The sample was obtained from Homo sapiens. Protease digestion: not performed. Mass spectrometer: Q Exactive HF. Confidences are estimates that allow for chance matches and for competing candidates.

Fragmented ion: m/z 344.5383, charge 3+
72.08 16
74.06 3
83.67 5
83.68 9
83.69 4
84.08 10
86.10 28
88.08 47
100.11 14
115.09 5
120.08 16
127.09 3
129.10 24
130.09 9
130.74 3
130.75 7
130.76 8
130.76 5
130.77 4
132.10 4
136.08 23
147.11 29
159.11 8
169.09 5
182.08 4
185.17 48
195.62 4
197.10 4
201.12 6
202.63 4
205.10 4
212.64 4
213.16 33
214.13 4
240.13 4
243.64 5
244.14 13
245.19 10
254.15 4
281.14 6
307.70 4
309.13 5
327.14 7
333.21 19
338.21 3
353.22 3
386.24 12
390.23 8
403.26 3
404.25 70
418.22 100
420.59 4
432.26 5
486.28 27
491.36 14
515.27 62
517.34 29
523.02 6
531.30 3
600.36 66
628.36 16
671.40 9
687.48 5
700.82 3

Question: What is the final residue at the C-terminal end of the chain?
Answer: Residue: lysine (K).

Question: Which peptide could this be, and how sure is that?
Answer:
#1 GRFGPLASVK, 99%

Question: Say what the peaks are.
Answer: y1 = 147.11 | y1^2+ = 74.06 | y3 = 333.21 | y4 = 404.25 | y4^2+ = 202.63 | y5 = 517.34 | y6^2+ = 307.70 | b2 = 214.13 | b4 = 418.22 | b5 = 515.27 | b6 = 628.36 | y1-H2O = 129.10 | y1-NH3 = 130.09 | y4-H2O = 386.24 | b2-NH3 = 197.10 | a4 = 390.23 | a6 = 600.36 | internal-FG = 205.10 | imm. V = 72.08 | imm. K-NH3 = 84.08 | imm. L/I = 86.10 | imm. F = 120.08

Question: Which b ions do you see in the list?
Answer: b2, b4, b5 and b6.

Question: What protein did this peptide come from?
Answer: U2 snRNP-associated SURP motif-containing protein (U2SURP, O15042), residues 295 to 304.

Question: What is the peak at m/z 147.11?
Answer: The ion observed at m/z 147.11 is y1. It represents the last residue (K), charge 1+.